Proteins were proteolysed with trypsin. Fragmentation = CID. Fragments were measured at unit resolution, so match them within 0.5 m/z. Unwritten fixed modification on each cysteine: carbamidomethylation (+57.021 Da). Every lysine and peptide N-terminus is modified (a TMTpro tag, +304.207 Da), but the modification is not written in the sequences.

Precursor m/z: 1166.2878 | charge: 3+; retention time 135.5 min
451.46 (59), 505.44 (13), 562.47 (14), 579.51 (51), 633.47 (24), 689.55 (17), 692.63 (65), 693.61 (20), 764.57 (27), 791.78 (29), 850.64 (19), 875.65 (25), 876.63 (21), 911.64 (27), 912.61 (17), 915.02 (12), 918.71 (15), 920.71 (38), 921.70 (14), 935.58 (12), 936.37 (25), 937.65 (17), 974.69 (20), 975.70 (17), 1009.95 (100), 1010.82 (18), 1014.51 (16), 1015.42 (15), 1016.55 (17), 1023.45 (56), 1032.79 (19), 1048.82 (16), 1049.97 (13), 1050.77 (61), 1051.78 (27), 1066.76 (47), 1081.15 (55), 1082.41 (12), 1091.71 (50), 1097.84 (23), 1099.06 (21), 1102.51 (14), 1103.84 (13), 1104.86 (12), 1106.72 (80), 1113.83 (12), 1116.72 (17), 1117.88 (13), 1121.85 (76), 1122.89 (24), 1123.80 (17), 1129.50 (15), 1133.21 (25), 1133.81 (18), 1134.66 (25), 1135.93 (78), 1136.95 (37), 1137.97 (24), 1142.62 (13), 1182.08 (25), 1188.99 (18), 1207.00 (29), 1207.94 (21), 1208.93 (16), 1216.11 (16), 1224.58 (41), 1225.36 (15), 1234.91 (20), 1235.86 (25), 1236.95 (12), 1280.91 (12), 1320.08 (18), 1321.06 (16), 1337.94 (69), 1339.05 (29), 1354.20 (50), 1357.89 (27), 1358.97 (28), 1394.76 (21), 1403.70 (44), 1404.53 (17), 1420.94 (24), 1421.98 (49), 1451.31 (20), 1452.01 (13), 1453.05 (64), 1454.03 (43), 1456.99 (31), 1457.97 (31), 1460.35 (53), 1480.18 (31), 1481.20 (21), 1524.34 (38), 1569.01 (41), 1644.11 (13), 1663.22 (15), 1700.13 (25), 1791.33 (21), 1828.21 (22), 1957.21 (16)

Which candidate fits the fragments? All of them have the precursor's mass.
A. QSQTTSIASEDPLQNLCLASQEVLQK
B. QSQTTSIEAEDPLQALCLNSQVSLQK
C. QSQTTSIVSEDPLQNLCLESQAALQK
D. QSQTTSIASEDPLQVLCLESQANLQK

A
Ion matches (b and y): 24 for A, 12 for B, 13 for C and 17 for D.

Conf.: almost certain, 99%
Matched peaks: y1 451.46, y2 579.51, y3 692.63, y3 isotope 693.61, y4 791.78, b5 850.64, y5 920.71, y5 isotope 921.70, b6 937.65, y14^2 974.69, b16^2 1009.95, y15^2 1023.45, b7-18 1032.79, y6 1048.82, y6 isotope 1049.97, b7 1050.77, b7 isotope 1051.78, b8-18 1103.84, b8-18 isotope 1104.86, b8 1121.85, b8 isotope 1122.89, y7 1135.93, y7 isotope 1136.95, b19^2 1182.08, y18^2 1188.99, y8 1207.00, y8 isotope 1207.94, y19^2 1224.58, y20^2 1280.91, y9 1320.08, y9 isotope 1321.06, b10 1337.94, b10 isotope 1339.05, y10 1480.18, y10 isotope 1481.20